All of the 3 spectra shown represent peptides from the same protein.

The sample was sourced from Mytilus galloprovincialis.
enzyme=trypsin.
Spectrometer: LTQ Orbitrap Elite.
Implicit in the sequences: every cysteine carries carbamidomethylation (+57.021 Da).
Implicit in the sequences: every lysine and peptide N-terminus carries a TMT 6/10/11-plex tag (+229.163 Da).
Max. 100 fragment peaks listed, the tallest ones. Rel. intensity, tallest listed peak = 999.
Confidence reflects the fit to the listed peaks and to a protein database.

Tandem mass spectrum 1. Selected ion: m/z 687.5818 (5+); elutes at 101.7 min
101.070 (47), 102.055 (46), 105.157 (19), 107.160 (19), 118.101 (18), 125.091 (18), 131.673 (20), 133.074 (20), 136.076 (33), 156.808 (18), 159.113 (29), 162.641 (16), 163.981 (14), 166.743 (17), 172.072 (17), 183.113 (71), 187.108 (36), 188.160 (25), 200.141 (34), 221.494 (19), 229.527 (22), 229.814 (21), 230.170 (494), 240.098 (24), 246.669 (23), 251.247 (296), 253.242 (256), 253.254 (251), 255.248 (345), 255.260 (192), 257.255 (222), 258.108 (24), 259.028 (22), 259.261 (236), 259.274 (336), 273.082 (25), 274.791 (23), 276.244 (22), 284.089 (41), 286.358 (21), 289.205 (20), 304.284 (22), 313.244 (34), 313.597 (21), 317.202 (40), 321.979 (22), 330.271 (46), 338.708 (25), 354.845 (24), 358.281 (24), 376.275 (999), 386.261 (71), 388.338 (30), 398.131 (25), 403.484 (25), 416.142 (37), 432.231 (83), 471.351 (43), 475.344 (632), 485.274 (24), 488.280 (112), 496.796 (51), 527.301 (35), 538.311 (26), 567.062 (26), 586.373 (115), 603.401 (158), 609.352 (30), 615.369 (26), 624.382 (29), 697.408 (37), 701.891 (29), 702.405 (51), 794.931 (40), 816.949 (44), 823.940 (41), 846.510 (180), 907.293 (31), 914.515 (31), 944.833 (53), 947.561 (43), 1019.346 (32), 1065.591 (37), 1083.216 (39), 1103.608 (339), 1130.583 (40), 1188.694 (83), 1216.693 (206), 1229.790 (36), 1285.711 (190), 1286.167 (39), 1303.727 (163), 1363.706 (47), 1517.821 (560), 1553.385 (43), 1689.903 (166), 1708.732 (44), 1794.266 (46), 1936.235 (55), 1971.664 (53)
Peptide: SDGKEQLSVDATLKQENGNEQVK
Certainty: very high, 99%
Not ruled out: none
Matched peaks:
376.275  y1
475.344  y2
1517.821  b10
230.170  tag ion
1103.608  b6
1216.693  b7
1285.711  b8-H2O
846.510  b4
1689.903  b12
1303.727  b8
603.401  y3
586.373  y3-NH3
488.280  b5²⁺
1188.694  a7
432.231  b2
101.070  immonium Q
102.055  immonium E
471.351  LK internal
317.202  b1
794.931  b11²⁺
187.108  SV internal
914.515  y12-H2O²⁺
159.113  SV-CO internal
615.369  KEQ internal
258.108  EQ internal
240.098  EQ-H2O internal
289.205  a1
172.072  NG internal

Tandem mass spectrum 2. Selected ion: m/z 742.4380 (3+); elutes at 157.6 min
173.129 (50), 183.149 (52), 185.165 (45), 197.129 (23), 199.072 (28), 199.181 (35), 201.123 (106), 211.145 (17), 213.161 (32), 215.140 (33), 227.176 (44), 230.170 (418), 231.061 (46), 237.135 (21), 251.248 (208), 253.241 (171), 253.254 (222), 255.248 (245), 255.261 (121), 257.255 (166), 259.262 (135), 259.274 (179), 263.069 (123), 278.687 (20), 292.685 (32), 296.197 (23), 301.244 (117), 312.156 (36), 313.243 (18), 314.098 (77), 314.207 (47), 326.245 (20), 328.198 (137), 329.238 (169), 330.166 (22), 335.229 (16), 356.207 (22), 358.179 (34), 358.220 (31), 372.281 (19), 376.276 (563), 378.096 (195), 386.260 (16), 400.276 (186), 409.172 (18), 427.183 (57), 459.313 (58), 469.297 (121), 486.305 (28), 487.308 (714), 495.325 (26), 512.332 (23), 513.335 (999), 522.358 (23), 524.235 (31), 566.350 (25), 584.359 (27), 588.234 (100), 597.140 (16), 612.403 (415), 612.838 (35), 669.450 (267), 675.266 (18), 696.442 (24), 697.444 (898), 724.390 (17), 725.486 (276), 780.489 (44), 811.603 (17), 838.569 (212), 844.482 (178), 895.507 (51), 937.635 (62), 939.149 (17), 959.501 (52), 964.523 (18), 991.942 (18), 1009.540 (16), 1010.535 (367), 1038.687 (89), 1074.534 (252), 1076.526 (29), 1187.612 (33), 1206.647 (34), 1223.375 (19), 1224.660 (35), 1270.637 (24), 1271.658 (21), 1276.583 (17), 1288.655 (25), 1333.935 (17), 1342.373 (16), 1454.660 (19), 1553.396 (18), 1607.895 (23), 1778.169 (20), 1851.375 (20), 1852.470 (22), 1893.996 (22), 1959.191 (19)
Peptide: VASPIM(+15.99)DDITVLLVHK
Certainty: very high, 99%
Not ruled out: none
Matched peaks:
513.335  y2
697.444  b5
487.308  b3
376.276  y1
230.170  tag ion
612.403  y3
1010.535  b8-CH4SO
725.486  y4
669.450  a5
1074.534  b8
838.569  y5
378.096  M(+15.99)DD internal
400.276  b2
844.482  b6
329.238  b1
263.069  M(+15.99)D internal
469.297  b3-H2O
301.244  a1
201.123  TV internal
588.234  PIM(+15.99)DD internal
1038.687  y7
937.635  y6
459.313  a3
183.149  PI-CO internal
959.501  b7
895.507  b7-CH4SO
173.129  TV-CO internal
314.207  ITV internal
231.061  DD internal
185.165  VL-CO internal
227.176  LL internal
312.156  DIT-H2O internal
199.181  LL-CO internal
1224.660  b10-CH4SO
358.179  PIM(+15.99) internal
215.140  IT internal
1187.612  b9
213.161  VL internal
584.359  b4
495.325  y2-H2O
566.350  b4-H2O
1288.655  b10
197.129  IT-H2O internal
296.197  ITV-H2O internal
330.166  DIT internal
237.135  VH internal
326.245  VLL internal
372.281  a2
211.145  PI internal

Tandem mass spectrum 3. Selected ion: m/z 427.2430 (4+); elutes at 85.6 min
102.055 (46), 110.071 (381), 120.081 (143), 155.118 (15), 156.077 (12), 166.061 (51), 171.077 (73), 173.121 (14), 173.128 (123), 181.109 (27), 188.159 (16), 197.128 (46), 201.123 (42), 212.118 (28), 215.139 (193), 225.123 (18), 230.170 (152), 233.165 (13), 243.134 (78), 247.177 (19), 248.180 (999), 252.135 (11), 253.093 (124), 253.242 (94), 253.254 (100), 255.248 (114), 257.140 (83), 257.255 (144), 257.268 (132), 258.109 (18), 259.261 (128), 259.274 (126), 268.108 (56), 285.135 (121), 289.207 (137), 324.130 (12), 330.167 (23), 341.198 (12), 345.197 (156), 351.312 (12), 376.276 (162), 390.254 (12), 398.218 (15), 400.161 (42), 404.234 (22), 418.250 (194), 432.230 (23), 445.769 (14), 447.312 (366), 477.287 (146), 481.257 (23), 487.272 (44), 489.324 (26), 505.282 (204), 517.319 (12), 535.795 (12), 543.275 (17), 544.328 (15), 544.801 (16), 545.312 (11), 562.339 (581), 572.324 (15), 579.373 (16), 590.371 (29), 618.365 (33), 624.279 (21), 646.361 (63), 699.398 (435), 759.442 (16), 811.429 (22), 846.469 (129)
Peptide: TSSLEIFHDAK
Certainty: very high, 99%
Not ruled out: none
Matched peaks:
562.339  y3
699.398  y4
110.071  immonium H
447.312  y2
505.282  b3
418.250  b2
215.139  LE-CO internal
376.276  y1
230.170  tag ion
477.287  a3
120.081  immonium F
846.469  y5
253.093  HD internal
173.128  SL-CO internal
285.135  FH internal
257.140  FH-CO internal
243.134  LE internal
102.055  immonium E
487.272  b3-H2O
400.161  FHD internal
201.123  SL internal
618.365  b4
590.371  a4
330.167  SLE internal
225.123  LE-H2O internal
544.801  y7²⁺
398.218  IFH internal
544.328  y3-H2O
324.130  HDA internal
535.795  y7-H2O²⁺
390.254  a2
341.198  y4-H2O²⁺
545.312  y3-NH3

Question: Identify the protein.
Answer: Vitellinogen open beta-sheet domain-containing protein (MGAL_10B011716, A0A8B6HL13).